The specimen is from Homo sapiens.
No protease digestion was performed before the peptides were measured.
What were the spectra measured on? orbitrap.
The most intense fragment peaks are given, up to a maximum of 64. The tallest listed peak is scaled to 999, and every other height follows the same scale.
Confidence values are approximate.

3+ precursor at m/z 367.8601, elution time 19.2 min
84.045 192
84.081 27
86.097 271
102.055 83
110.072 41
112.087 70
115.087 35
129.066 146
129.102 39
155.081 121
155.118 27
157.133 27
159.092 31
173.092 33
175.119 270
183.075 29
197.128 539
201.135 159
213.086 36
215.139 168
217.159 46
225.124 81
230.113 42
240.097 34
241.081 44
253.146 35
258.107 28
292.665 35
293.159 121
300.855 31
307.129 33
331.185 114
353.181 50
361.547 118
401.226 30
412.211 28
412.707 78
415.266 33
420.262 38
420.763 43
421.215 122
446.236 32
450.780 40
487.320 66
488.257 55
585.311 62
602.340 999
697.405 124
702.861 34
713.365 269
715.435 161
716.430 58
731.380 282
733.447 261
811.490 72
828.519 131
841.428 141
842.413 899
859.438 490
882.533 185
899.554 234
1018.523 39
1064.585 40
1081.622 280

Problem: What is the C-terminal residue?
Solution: Arginine, written R.

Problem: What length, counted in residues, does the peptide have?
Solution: It contains 9 residues.

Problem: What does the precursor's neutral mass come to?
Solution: 1100.558 Da, found by subtracting 1.00728 from the m/z and multiplying the difference by 3.

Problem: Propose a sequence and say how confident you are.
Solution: EIQEPSSRR (0.99)

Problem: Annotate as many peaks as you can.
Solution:
84.045,imm(E-H2O)
86.097,imm(L/I)
102.055,a1
112.087,imm(R-NH3)
175.119,y1
215.139,a2
225.124,b2-H2O
230.113,int(QE-CO)
240.097,int(QE-H2O)
253.146,y4^2
258.107,int(QE)
292.665,y5-H2O^2
293.159,y5-NH3^2
353.181,b3-H2O
401.226,y3-NH3
421.215,y7-H2O^2
488.257,y4-NH3
585.311,y5-NH3
602.340,y5
713.365,y6-H2O
731.380,y6
841.428,y7-H2O
842.413,y7-NH3
859.438,y7